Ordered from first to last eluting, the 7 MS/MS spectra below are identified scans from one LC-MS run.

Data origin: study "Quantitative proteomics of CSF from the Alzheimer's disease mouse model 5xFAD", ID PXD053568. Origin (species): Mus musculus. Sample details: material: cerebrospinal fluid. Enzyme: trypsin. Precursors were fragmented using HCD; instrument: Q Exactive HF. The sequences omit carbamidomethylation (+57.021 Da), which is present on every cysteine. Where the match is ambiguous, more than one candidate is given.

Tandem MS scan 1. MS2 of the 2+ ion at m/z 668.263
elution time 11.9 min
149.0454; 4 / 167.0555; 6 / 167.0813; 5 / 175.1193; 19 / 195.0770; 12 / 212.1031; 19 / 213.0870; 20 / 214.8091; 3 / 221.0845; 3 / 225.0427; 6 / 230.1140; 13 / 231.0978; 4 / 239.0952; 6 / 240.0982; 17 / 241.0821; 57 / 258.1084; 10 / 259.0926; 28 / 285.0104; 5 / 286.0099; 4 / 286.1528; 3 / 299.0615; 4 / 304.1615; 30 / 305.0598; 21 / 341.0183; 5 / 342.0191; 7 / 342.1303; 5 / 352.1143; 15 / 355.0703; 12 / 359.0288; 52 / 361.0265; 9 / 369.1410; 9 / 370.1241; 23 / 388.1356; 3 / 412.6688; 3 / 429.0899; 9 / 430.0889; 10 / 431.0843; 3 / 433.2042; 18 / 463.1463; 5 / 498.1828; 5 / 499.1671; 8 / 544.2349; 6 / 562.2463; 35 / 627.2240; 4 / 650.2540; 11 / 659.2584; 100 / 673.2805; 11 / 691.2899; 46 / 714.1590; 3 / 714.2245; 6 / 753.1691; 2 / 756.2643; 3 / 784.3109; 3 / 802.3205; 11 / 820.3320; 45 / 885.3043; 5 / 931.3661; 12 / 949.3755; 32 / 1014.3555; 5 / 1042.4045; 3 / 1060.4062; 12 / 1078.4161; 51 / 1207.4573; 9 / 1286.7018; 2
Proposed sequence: QEEEEEEEER
P(correct): 99%
PTMs: none
Annotated peaks:
  175.1193 y(1)
  304.1615 y(2)
  433.2042 y(3)
  562.2463 y(4)
  691.2899 y(5)
  820.3320 y(6)
  949.3755 y(7)
  1078.4161 y(8)
  1207.4573 y(9)
  258.1084 b(2)
  286.1528 y(2)-H2O
  544.2349 y(4)-H2O
  673.2805 y(5)-H2O
  802.3205 y(6)-H2O
  931.3661 y(7)-H2O
  1060.4062 y(8)-H2O
  240.0982 b(2)-H2O
  241.0821 b(2)-NH3
  369.1410 b(3)-H2O
  370.1241 b(3)-NH3
  498.1828 b(4)-H2O
  499.1671 b(4)-NH3
  627.2240 b(5)-H2O
  756.2643 b(6)-H2O
  885.3043 b(7)-H2O
  1014.3555 b(8)-H2O
  230.1140 a(2)
  659.2584 precursor-H2O++
  231.0978 EE-CO internal
  259.0926 EE internal
  388.1356 EEE internal

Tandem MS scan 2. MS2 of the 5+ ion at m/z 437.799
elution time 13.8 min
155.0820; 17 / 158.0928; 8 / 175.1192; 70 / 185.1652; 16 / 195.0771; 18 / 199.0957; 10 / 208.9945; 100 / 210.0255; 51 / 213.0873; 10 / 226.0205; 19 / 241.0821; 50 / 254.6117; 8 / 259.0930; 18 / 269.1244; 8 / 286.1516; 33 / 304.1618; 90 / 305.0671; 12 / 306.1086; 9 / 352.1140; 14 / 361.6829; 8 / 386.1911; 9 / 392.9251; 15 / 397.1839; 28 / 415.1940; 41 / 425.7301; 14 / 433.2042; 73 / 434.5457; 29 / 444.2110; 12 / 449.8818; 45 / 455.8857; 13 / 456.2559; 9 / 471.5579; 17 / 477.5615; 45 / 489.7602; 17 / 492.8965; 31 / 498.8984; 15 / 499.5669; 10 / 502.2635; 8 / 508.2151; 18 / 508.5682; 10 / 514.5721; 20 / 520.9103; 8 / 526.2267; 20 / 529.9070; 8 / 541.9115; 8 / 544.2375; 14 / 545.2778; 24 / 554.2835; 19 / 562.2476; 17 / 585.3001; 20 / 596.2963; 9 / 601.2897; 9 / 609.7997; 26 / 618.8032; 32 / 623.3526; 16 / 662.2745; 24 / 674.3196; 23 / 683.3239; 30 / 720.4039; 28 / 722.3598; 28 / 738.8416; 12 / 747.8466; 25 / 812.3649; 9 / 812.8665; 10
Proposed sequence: GRELEHKQEEEEEEEER
P(correct): 99%
PTMs: none
Annotated peaks:
  175.1192 y(1)
  304.1618 y(2)
  433.2042 y(3)
  562.2476 y(4)
  456.2559 b(4)
  585.3001 b(5)
  722.3598 b(6)
  361.6829 b(6)++
  425.7301 b(7)++
  489.7602 b(8)++
  554.2835 b(9)++
  618.8032 b(10)++
  683.3239 b(11)++
  455.8857 b(11)+++
  747.8466 b(12)++
  498.8984 b(12)+++
  812.3649 b(13)++
  541.9115 b(13)+++
  158.0928 y(1)-NH3
  286.1516 y(2)-H2O
  415.1940 y(3)-H2O
  544.2375 y(4)-H2O
  545.2778 b(9)-H2O++
  609.7997 b(10)-H2O++
  674.3196 b(11)-H2O++
  738.8416 b(12)-H2O++
  241.0821 EE-H2O internal
  259.0930 EE internal
  812.8665 b(13)++ isotope

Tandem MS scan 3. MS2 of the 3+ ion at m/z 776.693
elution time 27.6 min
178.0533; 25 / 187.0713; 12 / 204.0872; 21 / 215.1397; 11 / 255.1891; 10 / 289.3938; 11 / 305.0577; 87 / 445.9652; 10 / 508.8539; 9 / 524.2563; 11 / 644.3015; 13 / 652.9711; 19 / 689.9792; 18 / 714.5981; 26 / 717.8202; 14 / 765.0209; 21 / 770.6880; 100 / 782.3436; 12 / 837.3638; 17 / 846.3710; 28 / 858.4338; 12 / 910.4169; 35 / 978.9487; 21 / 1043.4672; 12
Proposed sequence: ELEHKQEEEEEEEERLSR
P(correct): 90%
PTMs: none
Annotated peaks:
  524.2563 y(8)++
  717.8202 y(11)++
  782.3436 y(12)++
  846.3710 y(13)++
  910.4169 y(14)++
  978.9487 y(15)++
  652.9711 y(15)+++
  1043.4672 y(16)++
  837.3638 y(13)-H2O++
  215.1397 a(2)
  770.6880 precursor-H2O+++

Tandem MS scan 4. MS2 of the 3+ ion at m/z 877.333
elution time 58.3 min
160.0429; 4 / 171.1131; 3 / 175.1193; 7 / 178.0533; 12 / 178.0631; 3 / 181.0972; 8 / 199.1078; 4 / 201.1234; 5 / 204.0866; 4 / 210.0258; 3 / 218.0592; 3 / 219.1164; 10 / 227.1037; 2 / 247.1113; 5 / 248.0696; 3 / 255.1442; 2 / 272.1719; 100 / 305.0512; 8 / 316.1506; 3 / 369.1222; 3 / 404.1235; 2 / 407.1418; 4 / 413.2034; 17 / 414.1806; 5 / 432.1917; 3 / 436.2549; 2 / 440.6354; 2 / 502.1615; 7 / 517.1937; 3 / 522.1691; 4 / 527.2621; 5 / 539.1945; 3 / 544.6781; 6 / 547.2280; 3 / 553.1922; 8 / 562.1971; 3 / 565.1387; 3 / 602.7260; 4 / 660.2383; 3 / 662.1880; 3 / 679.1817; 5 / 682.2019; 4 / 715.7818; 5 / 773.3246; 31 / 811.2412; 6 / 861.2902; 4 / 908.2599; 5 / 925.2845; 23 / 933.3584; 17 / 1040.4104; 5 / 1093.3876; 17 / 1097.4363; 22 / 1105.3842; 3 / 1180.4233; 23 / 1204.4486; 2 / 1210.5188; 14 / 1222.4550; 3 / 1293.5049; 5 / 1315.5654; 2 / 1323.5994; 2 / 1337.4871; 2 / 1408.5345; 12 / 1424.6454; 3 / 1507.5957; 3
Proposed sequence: M(+15.99)VCDCENPTVDLSCCPECDPR
P(correct): 99%
PTMs: oxidation on M1
Annotated peaks:
  175.1193 y(1)
  272.1719 y(2)
  547.2280 y(4)
  773.3246 y(6)
  933.3584 y(7)
  1093.3876 y(8)
  1180.4233 y(9)
  1293.5049 y(10)
  1408.5345 y(11)
  1507.5957 y(12)
  247.1113 b(2)
  407.1418 b(3)
  522.1691 b(4)
  682.2019 b(5)
  811.2412 b(6)
  925.2845 b(7)
  1222.4550 b(10)
  1337.4871 b(11)
  255.1442 y(2)-NH3
  861.2902 b(7)-CH4SO
  908.2599 b(7)-NH3
  1105.3842 b(9)-H2O
  1204.4486 b(10)-H2O
  219.1164 a(2)
  171.1131 PT-CO internal
  181.0972 PT-H2O internal
  199.1078 PT internal
  201.1234 TV internal
  227.1037 PE internal
  248.0696 SC internal
  316.1506 TVD internal
  404.1235 CEN internal
  413.2034 PTVD internal
  502.1615 PECD internal
  565.1387 CDCE internal

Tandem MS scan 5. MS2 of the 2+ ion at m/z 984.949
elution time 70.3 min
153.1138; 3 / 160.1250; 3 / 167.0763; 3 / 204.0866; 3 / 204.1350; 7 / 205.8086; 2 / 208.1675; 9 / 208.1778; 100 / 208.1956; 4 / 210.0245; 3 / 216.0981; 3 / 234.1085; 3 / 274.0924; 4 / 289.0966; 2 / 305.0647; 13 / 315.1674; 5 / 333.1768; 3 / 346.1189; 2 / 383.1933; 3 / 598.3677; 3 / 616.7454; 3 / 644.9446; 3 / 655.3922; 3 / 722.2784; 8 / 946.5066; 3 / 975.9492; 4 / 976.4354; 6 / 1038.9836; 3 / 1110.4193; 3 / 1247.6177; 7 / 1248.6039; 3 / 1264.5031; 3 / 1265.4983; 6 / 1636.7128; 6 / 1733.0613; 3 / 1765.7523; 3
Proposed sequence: RLSQLGGFSWDNCDEGK
P(correct): 90%
PTMs: only the fixed ones
Annotated peaks:
  204.1350 y(2)
  333.1768 y(3)
  722.2784 y(6)
  1110.4193 y(9)
  598.3677 b(5)
  655.3922 b(6)
  946.5066 b(9)
  1247.6177 b(11)
  1636.7128 b(14)
  1765.7523 b(15)
  315.1674 y(3)-H2O
  975.9492 precursor-H2O++
  976.4354 precursor-NH3++

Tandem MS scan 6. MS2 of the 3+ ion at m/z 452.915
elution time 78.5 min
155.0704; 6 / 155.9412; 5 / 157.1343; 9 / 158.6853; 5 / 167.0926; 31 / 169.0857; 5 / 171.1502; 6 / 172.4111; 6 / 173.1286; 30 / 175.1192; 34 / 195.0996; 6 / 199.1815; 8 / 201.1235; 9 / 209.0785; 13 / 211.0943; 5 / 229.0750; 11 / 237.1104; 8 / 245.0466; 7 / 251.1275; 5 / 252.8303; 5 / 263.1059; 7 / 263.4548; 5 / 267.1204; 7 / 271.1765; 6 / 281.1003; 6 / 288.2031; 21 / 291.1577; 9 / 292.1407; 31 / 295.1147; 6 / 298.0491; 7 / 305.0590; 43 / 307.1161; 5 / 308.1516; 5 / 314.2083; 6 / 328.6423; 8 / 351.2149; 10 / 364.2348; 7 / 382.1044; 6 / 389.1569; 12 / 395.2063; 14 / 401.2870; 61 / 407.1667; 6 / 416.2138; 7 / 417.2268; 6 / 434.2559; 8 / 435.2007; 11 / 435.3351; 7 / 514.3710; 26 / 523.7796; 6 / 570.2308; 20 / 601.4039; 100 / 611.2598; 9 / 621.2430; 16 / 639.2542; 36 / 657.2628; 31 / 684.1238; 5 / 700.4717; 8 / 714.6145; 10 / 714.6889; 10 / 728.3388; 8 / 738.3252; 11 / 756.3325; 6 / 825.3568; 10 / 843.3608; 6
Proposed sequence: LSDQFHDILIR
P(correct): 85%
PTMs: none
Annotated peaks:
  175.1192 y(1)
  288.2031 y(2)
  401.2870 y(3)
  514.3710 y(4)
  201.1235 b(2)
  728.3388 b(6)
  843.3608 b(7)
  271.1765 y(2)-NH3
  825.3568 b(7)-H2O
  173.1286 a(2)

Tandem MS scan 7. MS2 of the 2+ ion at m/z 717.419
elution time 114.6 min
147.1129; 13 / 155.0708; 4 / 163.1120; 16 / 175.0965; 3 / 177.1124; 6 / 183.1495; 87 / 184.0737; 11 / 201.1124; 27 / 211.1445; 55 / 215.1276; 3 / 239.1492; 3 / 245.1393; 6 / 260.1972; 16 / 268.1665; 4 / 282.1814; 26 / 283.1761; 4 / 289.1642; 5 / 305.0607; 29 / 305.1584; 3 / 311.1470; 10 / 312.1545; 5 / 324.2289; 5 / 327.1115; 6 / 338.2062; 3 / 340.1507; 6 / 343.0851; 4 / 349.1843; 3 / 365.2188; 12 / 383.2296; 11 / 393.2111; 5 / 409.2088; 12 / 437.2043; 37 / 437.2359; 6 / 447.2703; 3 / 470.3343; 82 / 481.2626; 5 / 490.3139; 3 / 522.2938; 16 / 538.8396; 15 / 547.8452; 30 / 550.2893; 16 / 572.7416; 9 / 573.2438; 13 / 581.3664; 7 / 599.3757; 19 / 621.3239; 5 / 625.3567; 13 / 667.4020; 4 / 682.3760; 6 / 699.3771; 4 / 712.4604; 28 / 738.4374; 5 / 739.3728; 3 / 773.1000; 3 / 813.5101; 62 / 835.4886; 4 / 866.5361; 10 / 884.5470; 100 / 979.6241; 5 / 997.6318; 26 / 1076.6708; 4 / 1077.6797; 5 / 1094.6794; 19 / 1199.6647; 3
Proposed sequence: (-17.03)-QEVPLATLEPLLK
P(correct): 99%
PTMs: cyclisation to pyroglutamate on the N-terminus
Annotated peaks:
  147.1129 y(1)
  260.1972 y(2)
  470.3343 y(4)
  599.3757 y(5)
  712.4604 y(6)
  813.5101 y(7)
  884.5470 y(8)
  997.6318 y(9)
  1094.6794 y(10)
  547.8452 y(10)++
  340.1507 b(3)
  437.2043 b(4)
  550.2893 b(5)
  621.3239 b(6)
  581.3664 y(5)-H2O
  866.5361 y(8)-H2O
  979.6241 y(9)-H2O
  490.3139 y(9)-H2O++
  1076.6708 y(10)-H2O
  538.8396 y(10)-H2O++
  312.1545 a(3)
  409.2088 a(4)
  522.2938 a(5)
  183.1495 PL-CO internal
  211.1445 PL internal
  282.1814 PLA internal
  324.2289 PLL internal
  383.2296 PLAT internal
  625.3567 PLATLE internal
  1077.6797 y(10)-H2O isotope